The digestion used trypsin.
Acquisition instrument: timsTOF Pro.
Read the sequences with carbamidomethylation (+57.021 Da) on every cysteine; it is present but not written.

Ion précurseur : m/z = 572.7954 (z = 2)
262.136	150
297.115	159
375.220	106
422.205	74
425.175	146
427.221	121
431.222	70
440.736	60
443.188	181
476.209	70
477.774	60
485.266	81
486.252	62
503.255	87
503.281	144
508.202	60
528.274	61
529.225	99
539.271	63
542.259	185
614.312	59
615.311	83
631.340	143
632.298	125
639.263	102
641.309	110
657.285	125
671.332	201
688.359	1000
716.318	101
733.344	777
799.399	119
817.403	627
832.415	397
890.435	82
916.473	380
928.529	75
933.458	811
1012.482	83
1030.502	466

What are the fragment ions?
mz,ion
262.136,y2 +DK
375.220,y3 +I
503.281,y4 +Q
631.340,y5 +Q
688.359,y6 +G
817.403,y7 +E
916.473,y8 +V
485.266,y4-H2O
486.252,y4-NH3
614.312,y5-NH3
671.332,y6-NH3
799.399,y7-H2O
443.188,int(EGQQ)

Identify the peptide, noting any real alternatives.
LDVEGQQIDK
Probability correct: 99%
Probable co-eluting peptide: IPTVTENVDR [z=2] - y4 503.255, y5 632.298, y6 733.344, y7 832.415, y8 933.458